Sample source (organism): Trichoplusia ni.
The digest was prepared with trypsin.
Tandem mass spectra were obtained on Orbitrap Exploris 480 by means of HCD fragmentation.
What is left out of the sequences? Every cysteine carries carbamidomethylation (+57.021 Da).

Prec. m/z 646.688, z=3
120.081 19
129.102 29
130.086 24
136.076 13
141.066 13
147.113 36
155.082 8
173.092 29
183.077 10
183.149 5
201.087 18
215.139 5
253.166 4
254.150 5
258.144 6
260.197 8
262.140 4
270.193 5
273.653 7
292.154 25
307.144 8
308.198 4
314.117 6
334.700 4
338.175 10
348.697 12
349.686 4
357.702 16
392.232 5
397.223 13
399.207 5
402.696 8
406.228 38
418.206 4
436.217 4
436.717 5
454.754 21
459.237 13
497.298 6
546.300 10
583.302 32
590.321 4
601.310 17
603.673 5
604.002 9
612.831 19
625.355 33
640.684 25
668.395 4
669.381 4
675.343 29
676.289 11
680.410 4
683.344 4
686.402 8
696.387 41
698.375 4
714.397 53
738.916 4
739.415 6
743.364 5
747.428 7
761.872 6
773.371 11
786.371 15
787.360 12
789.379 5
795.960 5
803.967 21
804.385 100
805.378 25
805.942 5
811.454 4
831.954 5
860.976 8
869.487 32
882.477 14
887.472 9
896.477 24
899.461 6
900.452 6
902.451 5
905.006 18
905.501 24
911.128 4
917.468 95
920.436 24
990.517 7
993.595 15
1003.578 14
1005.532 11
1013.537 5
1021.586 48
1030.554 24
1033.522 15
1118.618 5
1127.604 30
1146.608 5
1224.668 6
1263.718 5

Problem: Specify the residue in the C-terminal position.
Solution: The residue is lysine (K).

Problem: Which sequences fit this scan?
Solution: EAMIRLPPLIEERNEK (prob. 0.99)

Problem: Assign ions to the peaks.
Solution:
mz,ion
129.102,y(1)-18
130.086,y(1)-17
147.113,y(1)
173.092,a(2)
183.077,b(2)-18
201.087,b(2)
258.144,y(2)-18
270.193,internal-IR
273.653,y(4)^2+
292.154,b(5)-18^2+
308.198,internal-LPP
314.117,b(3)-18
338.175,y(5)^2+
348.697,b(6)-18^2+
357.702,b(6)^2+
397.223,b(7)-18^2+
402.696,y(6)^2+
406.228,b(7)^2+
454.754,b(8)^2+
459.237,y(7)^2+
546.300,y(4)
583.302,b(5)-18
601.310,b(5)
603.673,y(15)^3+
604.002,y(15)^3+ iso1
612.831,y(10)^2+
640.684,prec-18^3+
669.381,y(11)^2+
675.343,y(5)
686.402,a(6)
696.387,b(6)-18
714.397,b(6)
738.916,y(12)-17^2+
739.415,y(12)-17^2+ iso1
747.428,y(12)^2+
786.371,y(6)-18
787.360,y(6)-17
803.967,y(13)^2+
804.385,y(6)
811.454,b(7)
831.954,b(14)^2+
860.976,y(14)-17^2+
869.487,y(14)^2+
887.472,b(15)-18^2+
896.477,b(15)^2+
899.461,y(7)-18
905.006,y(15)^2+
905.501,y(15)^2+ iso1
917.468,y(7)
993.595,a(9)
1003.578,b(9)-18
1021.586,b(9)
1030.554,y(8)
1127.604,y(9)
1224.668,y(10)
1263.718,b(11)